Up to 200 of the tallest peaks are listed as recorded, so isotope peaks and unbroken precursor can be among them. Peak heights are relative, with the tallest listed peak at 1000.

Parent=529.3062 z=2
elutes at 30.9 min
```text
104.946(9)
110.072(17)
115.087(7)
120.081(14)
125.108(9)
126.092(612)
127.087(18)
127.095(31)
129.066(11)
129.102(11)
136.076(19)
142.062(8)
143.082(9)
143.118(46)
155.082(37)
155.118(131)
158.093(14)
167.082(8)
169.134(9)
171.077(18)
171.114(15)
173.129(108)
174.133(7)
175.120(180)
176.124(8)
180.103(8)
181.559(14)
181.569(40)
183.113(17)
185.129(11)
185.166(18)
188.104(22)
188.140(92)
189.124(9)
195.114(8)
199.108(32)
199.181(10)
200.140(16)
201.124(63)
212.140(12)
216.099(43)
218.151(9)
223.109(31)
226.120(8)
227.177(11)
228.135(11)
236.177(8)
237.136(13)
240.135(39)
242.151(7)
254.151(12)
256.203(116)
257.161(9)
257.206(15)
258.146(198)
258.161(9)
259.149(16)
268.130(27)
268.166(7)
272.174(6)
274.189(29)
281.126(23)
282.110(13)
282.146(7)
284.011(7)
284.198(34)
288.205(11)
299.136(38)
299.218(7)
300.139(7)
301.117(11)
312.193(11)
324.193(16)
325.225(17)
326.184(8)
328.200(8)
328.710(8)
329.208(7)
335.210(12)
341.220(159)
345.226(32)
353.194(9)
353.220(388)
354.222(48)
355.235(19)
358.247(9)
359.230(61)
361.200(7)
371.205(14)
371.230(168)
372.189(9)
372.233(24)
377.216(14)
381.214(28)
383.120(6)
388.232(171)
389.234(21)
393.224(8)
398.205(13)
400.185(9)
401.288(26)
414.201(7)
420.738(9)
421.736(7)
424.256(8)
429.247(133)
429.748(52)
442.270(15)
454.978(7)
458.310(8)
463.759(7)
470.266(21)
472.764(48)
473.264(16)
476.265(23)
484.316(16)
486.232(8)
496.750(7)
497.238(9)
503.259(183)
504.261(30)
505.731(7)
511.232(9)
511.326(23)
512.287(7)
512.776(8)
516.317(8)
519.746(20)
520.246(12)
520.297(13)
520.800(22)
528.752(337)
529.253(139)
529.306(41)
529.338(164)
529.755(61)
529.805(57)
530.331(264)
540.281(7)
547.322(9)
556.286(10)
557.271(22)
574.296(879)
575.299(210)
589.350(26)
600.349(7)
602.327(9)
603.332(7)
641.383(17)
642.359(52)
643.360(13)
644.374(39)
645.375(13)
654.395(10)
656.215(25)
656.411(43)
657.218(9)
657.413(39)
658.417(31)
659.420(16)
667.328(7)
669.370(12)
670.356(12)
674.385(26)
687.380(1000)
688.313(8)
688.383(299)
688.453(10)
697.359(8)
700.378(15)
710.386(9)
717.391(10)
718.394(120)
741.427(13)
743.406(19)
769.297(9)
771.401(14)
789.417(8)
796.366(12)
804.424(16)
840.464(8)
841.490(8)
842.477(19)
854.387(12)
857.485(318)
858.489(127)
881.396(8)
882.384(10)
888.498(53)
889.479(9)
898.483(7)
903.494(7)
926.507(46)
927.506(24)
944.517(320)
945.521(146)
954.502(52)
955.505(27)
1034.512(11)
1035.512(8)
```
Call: LSK(+42.01)LADNVR (secure)
Molecular formula: C45H80N14O15; Mass error: +4.8 ppm; Bonds covered: 8 of 8; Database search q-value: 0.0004; Protein: Growth regulation protein (WHI2, P12611); Neutral mass: 1056.598 Da; Stretches of unproven order: none
Fragment ions:
- imm. K(ac)-NH3, 126.09
- imm. K(ac)-NH3 M+1, 127.10
- imm. K(ac), 143.12
- y1-NH3, 158.09
- a2, 173.13
- a2 M+1, 174.13
- y1, 175.12
- y1 M+1, 176.12
- b2-H2O, 183.11
- int LA, 185.13
- b2, 201.12
- int SK(+42.01)-H2O, 240.14
- int K(+42.01)L-CO, 256.20
- y2-NH3, 257.16
- int K(+42.01)L-CO M+1, 257.21
- int SK(+42.01), 258.15
- int SK(+42.01) M+1, 259.15
- y2, 274.19
- int K(+42.01)L, 284.20
- int ADN, 301.12
- b3-H2O, 353.22
- b3-H2O M+1, 354.22
- int K(+42.01)LA, 355.24
- y3-NH3, 371.21
- b3, 371.23
- b3 M+1, 372.23
- y3, 388.23
- y3 M+1, 389.23
- int ADNV, 400.19
- int LADN, 414.20
- y7-NH3²⁺, 420.74
- y7²⁺, 429.25
- y7²⁺ M+1, 429.75
- int SK(+42.01)LA, 442.27
- y8-H2O²⁺, 463.76
- int K(+42.01)LAD, 470.27
- y8²⁺, 472.76
- y8²⁺ M+1, 473.26
- b4, 484.32
- y4-NH3, 486.23
- y4, 503.26
- y4 M+1, 504.26
- parent-H2O²⁺, 520.30
- parent²⁺, 529.31
- y5-H2O, 556.29
- y5-NH3, 557.27
- y5, 574.30
- y5 M+1, 575.30
- y6-H2O, 669.37
- y6-NH3, 670.36
- y6, 687.38
- y6 M+1, 688.38
- y7-NH3, 840.46
- y7, 857.49
- y7 M+1, 858.49
- y8-H2O, 926.51
- y8-H2O M+1, 927.51
- y8, 944.52
- y8 M+1, 945.52

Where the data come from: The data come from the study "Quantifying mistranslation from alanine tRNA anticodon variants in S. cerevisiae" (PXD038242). The sample is from Saccharomyces cerevisiae. Conditions of this sample: material: cells; medium: medium lacking leucine and uracil. Protease used: trypsin. Instrument used: Orbitrap Eclipse. Fragmentation used: HCD.